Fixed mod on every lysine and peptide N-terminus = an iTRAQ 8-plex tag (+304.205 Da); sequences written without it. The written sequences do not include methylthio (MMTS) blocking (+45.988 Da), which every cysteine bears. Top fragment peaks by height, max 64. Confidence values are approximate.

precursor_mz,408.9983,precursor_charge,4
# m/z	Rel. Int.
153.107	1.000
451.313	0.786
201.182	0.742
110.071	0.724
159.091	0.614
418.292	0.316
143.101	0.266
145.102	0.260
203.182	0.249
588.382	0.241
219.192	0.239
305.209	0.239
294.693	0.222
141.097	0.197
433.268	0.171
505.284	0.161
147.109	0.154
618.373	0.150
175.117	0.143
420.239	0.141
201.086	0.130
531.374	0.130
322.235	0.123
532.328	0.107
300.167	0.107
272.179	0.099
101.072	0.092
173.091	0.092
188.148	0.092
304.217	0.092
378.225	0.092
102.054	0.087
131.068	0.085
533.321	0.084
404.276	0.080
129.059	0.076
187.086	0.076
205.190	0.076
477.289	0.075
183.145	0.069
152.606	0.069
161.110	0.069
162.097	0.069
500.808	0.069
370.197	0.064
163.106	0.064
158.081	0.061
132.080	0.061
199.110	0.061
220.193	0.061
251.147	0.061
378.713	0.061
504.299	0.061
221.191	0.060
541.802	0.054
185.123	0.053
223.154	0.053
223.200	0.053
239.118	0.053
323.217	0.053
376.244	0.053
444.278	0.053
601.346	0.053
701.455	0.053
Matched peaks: 451.313: y1 +K, 588.382: y2 +H, 294.693: y2++, 701.455: y3 +L, 444.278: y4++ +W, 500.808: y5++ +I, 433.268: b1 +Q, 504.299: b2 +A, 102.054: Imm-E, 110.071: Imm-H, 159.091: Imm-W, 305.209: tag ion
Sequence: QAEIWLHK (prob. 99%)
Mods: only the fixed ones; Formula: C62[13C]14H121N19[15N]2O18; Calculated monoisotopic mass: 1631.9609 Da; Mass error: +2.0 ppm; Protein match: Elongation factor Ts, mitochondrial (TSFM, P43897); Position in protein: 77-84; Organism: Homo sapiens; Measured neutral mass: 1631.964 Da

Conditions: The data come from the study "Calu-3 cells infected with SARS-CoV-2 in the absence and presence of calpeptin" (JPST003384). Sample origin: Homo sapiens. The sample: strain: Calu-3; material: cells. Proteins were proteolysed with trypsin. Spectra from TripleTOF 5600.